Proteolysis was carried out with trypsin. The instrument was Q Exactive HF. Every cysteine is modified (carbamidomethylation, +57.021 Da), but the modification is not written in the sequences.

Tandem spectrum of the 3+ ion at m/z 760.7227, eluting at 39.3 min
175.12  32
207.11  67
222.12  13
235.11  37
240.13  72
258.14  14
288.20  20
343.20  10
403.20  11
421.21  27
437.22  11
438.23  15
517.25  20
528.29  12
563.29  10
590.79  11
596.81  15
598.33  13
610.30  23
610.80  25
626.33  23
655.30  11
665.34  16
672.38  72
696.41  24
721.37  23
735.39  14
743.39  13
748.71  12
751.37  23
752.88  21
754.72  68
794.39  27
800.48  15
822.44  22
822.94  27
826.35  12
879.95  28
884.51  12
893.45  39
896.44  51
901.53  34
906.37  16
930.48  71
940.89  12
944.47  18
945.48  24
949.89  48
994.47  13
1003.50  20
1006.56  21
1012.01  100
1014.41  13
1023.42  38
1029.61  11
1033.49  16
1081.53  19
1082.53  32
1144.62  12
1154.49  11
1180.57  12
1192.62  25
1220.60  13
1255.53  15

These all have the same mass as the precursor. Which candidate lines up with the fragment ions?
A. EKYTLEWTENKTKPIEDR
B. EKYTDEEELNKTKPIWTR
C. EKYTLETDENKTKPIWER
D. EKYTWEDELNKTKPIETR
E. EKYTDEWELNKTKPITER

B: EKYTDEEELNKTKPIWTR. Matching b and y ions: 8 for A, 11 for B, 6 for C, 6 for D and 7 for E.

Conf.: confident, 99%
Ions assigned: 1012.01 y16(2+), 240.13 b2-18, 672.38 y5, 930.48 y15(2+), 754.72 parent-18(3+), 901.53 y7, 175.12 y1, 879.95 y14(2+), 822.94 y13(2+) M+1, 421.21 b3, 822.44 y13(2+), 1003.50 y16-17(2+), 800.48 y6, 258.14 b2, 884.51 y7-17, 1029.61 y8, 403.20 b3-18